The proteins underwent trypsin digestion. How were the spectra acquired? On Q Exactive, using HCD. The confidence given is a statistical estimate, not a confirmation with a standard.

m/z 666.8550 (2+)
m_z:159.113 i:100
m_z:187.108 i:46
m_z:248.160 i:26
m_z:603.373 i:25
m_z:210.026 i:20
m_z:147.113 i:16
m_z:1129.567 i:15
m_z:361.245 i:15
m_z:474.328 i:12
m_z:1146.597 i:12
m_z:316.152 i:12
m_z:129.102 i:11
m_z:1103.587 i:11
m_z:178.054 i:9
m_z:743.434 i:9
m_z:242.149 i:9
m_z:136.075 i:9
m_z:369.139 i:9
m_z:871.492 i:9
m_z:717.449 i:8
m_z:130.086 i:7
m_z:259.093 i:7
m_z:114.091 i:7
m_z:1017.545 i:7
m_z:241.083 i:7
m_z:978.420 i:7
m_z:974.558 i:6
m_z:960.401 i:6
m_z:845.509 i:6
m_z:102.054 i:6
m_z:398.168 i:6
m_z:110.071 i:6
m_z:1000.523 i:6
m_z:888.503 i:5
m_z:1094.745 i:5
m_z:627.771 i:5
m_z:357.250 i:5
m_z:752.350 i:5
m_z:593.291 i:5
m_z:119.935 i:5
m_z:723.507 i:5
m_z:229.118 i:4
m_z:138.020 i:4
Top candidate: SVEEQR(+0.98)ELLTK
Chance of being right: 99%
Modified residues: citrullination on R6
Elemental formula: C56H97N15O22
Monoisotopic mass: 1331.6933 Da
Explained intensity: 69%
Precursor neutral mass: 1331.695 Da
Marked peaks:
E immonium: 102.05
y1-H2O: 129.10
y1-NH3: 130.09
y1: 147.11
a2: 159.11
b2: 187.11
int(VE): 229.12
int(EE-H2O): 241.08
y2: 248.16
int(EE): 259.09
b3: 316.15
y3: 361.25
y4: 474.33
y5: 603.37
y6-NH3: 743.43
y7-NH3: 871.49
y7: 888.50
y8-NH3: 1000.52
y8: 1017.55
y9-NH3: 1129.57
y9: 1146.60